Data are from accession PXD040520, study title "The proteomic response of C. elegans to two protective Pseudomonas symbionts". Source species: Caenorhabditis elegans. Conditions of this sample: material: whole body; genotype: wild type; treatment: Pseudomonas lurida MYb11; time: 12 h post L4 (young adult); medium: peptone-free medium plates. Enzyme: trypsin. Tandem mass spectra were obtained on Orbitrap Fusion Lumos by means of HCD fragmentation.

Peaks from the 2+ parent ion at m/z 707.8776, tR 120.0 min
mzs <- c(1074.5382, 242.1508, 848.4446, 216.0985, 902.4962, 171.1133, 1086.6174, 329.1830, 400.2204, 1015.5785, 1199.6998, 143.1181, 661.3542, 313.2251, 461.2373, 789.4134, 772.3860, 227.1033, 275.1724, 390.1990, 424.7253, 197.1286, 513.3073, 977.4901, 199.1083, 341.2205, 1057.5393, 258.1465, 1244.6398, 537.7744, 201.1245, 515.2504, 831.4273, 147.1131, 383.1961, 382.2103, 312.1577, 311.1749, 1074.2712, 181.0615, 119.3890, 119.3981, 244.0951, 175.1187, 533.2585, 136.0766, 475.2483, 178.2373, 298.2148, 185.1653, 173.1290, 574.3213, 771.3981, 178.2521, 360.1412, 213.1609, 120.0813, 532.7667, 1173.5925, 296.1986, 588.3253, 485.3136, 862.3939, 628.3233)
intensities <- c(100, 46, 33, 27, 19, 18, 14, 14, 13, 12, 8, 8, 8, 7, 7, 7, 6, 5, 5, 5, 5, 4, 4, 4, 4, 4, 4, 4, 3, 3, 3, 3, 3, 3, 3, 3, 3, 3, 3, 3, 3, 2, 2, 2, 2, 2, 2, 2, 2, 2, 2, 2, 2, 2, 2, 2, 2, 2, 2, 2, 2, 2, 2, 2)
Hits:
1. AVAVPEPYINWR [near certain, 99%]
Theoretical neutral mass: 1413.7405 Da; Intensity explained: 54%; Bond coverage: 8 of 11; From protein: Basement membrane proteoglycan (unc-52, Q06561); Residues: 295-306
Annotation: immonium Y 136.0766; a2 143.1181; b2 171.1133; y1 175.1187; internal-VP 197.1286; internal-PE-CO 199.1083; internal-PE 227.1033; b3 242.1508; a4 313.2251; b4 341.2205; y6^2 424.7253; y3 475.2483; y8^2 537.7744; y4 588.3253; y6-NH3 831.4273; y6 848.4446; y7 977.4901; y8 1074.5382; y9 1173.5925; y10 1244.6398
Probably mixed in: SQLAIIQSLADQK (2+, m/z 707.90): y1 147.1131; b2 216.0985; y2 275.1724; b3 329.1830; y3 390.1990; b4 400.2204; y4 461.2373; b5 513.3073; y5 574.3213; y6 661.3542; y7 789.4134; y8 902.4962; y9 1015.5785; y10 1086.6174; y11 1199.6998